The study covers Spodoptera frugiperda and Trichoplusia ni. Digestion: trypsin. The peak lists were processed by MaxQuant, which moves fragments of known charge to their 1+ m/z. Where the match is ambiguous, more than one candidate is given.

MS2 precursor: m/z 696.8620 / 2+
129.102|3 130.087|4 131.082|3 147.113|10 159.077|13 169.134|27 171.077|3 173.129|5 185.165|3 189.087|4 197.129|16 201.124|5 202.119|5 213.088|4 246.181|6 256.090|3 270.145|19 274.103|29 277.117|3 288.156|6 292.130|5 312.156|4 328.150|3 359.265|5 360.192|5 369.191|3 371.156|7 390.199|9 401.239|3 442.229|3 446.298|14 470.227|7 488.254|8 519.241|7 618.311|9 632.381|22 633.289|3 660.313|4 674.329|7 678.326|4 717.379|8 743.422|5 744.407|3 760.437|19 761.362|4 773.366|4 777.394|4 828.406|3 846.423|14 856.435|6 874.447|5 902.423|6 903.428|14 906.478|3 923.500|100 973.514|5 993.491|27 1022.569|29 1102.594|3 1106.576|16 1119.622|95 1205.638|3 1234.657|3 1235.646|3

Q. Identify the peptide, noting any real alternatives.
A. TGDPVYQWSLVK
ID confidence: 99%
Other candidates: n/a

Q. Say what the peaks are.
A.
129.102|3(y1-18) 130.087|4(y1-17) 131.082|3(a2) 147.113|10(y1) 159.077|13(b2) 169.134|27(int. PV-28) 171.077|3(unknown) 173.129|5(int. SL-28) 185.165|3(unknown) 189.087|4(unknown) 197.129|16(int. PV) 201.124|5(int. SL) 202.119|5(unknown) 213.088|4(int. DP) 246.181|6(y2) 256.090|3(b3-18) 270.145|19(unknown) 274.103|29(b3) 277.117|3(unknown) 288.156|6(unknown) 292.130|5(int. YQ) 312.156|4(int. DPV) 328.150|3(unknown) 359.265|5(y3) 360.192|5(int. PVY) 369.191|3(unknown) 371.156|7(b4) 390.199|9(unknown) 401.239|3(unknown) 442.229|3(a5) 446.298|14(y4) 470.227|7(b5) 488.254|8(int. PVYQ) 519.241|7(unknown) 618.311|9(unknown) 632.381|22(y5) 633.289|3(b6) 660.313|4(unknown) 674.329|7(int. PVYQW) 678.326|4(unknown) 717.379|8(unknown) 743.422|5(unknown) 744.407|3(unknown) 760.437|19(y6) 761.362|4(int. PVYQWS) 773.366|4(unknown) 777.394|4(unknown) 828.406|3(unknown) 846.423|14(unknown) 856.435|6(unknown) 874.447|5(unknown) 902.423|6(unknown) 903.428|14(unknown) 906.478|3(y7-17) 923.500|100(y7) 973.514|5(unknown) 993.491|27(unknown) 1022.569|29(y8) 1102.594|3(y9-17) 1106.576|16(unknown) 1119.622|95(y9) 1205.638|3(unknown) 1234.657|3(y10) 1235.646|3(unknown)

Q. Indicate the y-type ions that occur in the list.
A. y1, y2, y3, y4, y5, y6, y7, y8, y9 and y10.

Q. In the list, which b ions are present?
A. b2, b3, b4, b5 and b6.

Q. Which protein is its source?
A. Serine/threonine-protein phosphatase 4 regulatory subunit 2 (LOC118267653, A0A9R0EIX6, Spodoptera frugiperda), residues 36 to 47; it is shared, with other genes numbering 2.